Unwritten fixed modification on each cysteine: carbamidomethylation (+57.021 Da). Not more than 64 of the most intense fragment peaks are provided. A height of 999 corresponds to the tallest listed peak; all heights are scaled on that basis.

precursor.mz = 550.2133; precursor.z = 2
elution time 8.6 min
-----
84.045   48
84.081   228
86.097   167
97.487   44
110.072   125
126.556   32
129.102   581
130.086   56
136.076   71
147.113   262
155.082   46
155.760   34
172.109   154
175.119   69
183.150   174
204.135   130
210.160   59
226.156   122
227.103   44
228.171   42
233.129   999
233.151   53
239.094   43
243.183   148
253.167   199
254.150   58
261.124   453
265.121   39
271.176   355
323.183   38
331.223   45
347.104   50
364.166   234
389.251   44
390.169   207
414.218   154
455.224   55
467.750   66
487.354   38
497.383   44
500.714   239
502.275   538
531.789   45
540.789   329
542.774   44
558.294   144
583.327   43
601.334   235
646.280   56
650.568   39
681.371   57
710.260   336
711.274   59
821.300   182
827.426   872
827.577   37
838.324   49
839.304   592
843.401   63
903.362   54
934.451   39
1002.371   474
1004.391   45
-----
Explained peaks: 147.113 (y1), 204.135 (y2), 364.166 (y3), 710.260 (y6), 839.304 (y7), 1002.371 (y8), 261.124 (b2), 390.169 (b3), 129.102 (y1-H2O), 130.086 (y1-NH3), 821.300 (y7-H2O), 233.129 (a2), 347.104 (int. ECG), 84.045 (E-H2O immonium), 84.081 (K-NH3 immonium), 136.076 (Y immonium)
Interpretation: PYECGECGK, favoured; PYQ[+0.9840]CGECGK, outside chance
More than one peptide fits the precursor and some of the fragments.
Observed mass: 1098.412 Da

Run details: Sample: Homo sapiens. Sample details: strain: U2OS; treatment: hydroxyurea; time: 24 h; extract: His10-SUMO-2 conjugate purification (denaturing). Protease used: trypsin. Which fragmentation method? HCD.